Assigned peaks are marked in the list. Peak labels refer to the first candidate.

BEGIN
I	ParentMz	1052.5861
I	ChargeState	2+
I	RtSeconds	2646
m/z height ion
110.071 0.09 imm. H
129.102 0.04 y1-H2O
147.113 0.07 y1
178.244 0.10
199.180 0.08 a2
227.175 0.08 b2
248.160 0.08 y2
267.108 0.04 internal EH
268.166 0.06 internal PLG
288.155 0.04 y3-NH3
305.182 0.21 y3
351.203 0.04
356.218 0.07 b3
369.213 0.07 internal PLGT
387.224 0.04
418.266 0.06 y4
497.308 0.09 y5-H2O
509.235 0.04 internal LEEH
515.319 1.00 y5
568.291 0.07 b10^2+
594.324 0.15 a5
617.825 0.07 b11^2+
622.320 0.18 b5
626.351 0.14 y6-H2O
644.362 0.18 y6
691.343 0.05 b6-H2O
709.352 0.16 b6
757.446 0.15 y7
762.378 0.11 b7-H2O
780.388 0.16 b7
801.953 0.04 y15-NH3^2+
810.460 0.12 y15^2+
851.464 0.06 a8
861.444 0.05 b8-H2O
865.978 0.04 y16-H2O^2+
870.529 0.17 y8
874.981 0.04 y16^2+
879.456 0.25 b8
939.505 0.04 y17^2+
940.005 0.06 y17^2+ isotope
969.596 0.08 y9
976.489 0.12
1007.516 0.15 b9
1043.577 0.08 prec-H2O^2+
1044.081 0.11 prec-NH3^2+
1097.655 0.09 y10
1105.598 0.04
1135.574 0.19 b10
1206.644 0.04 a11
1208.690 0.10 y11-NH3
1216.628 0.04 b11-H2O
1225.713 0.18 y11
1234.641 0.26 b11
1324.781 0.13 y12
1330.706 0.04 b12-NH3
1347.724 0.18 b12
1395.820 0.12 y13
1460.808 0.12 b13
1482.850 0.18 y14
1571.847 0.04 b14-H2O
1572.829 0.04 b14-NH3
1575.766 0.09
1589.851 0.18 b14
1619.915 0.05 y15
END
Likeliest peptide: ILEEHSAVQQVLLEPLGTK
Confidence in the match: 99%
Elemental formula: C94H158N24O30
Precursor error: +0.0 ppm
Backbone bonds with an ion: 17 of 18
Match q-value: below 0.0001

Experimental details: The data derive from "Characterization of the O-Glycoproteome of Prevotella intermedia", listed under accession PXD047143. Origin (species): Prevotella intermedia ATCC 25611 = DSM 20706. Recorded for this sample: strain: ATCC 25611. Proteins were subjected to digestion with trypsin. Mass spectrometer: Orbitrap Fusion Lumos.